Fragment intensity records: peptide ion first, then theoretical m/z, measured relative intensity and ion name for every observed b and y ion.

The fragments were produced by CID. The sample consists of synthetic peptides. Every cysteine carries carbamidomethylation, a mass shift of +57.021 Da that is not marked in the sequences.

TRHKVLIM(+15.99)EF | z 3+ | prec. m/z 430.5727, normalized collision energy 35
166.09; 78 y1
198.11; 2 b3 2+
258.16; 5 b2
262.16; 13 b4 2+
295.13; 12 y2
311.69; 30 b5 2+
368.23; 61 b6 2+
395.21; 11 b3
424.78; 9 b7 2+
442.16; 24 y3
498.29; 137 b8 2+
516.78; 3 y8 2+
523.31; 4 b4
555.25; 13 y4
562.82; 999 b9 2+
622.38; 2 b5
668.33; 3 y5
735.46; 1 b6
767.40; 2 y6
848.55; 1 b7
895.50; 1 y7

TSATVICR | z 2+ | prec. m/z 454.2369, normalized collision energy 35
175.12; 44 y1
189.09; 215 b2
260.12; 72 b3
274.15; 3 y4 2+
324.68; 30 y5 2+
335.15; 153 y2
360.20; 131 y6 2+
361.17; 203 b4
403.71; 20 y7 2+
448.23; 999 y3
460.24; 35 b5
547.30; 439 y4
573.32; 70 b6
648.35; 491 y5
719.39; 774 y6
733.35; 38 b7
806.42; 28 y7

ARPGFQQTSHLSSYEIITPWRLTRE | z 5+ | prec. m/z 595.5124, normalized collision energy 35
203.11; 1 y3 2+
228.15; 14 b2
265.15; 6 b5 2+
287.50; 4 y6 3+
304.16; 4 y2
319.85; 21 y7 3+
325.20; 9 b3
329.18; 89 b6 2+
337.70; 12 y5 2+
353.53; 17 y8 3+
382.22; 9 b4
391.22; 66 y9 3+
393.21; 56 b7 2+
405.21; 5 y3
408.55; 6 b11 3+
428.92; 102 y10 3+
430.74; 19 y6 2+
471.93; 51 y11 3+
479.27; 285 y7 2+
487.25; 18 b9 2+
518.29; 45 y4
526.29; 94 y12 3+
529.29; 70 b5
529.79; 395 y8 2+
555.78; 100 b10 2+
563.94; 145 b15 3+
584.31; 145 y14 3+
601.63; 49 b16 3+
612.32; 41 b11 2+
622.00; 35 y15 3+
639.33; 189 b17 3+
642.87; 674 y10 2+
655.83; 117 b12 2+
657.35; 60 b6
667.69; 47 y16 3+
673.01; 112 b18 3+
699.35; 208 b13 2+
705.36; 39 b19 3+
707.40; 999 y11 2+
730.38; 125 y18 3+
767.39; 88 b20 3+
773.07; 135 y19 3+
780.88; 280 b14 2+
785.41; 56 b7
819.42; 66 b21 3+
832.44; 19 y13 2+
845.40; 903 b15 2+
860.47; 9 y6
864.78; 8 y21 3+
875.96; 8 y14 2+
886.45; 8 b8
901.94; 286 b16 2+
932.50; 2 y15 2+
957.53; 8 y7
958.49; 15 b17 2+
968.17; 3 y24 3+
973.48; 6 b9
1009.01; 1 b18 2+
1044.55; 7 y17 2+
1057.54; 4 b19 2+
1110.54; 1 b10
1296.66; 1 y21 2+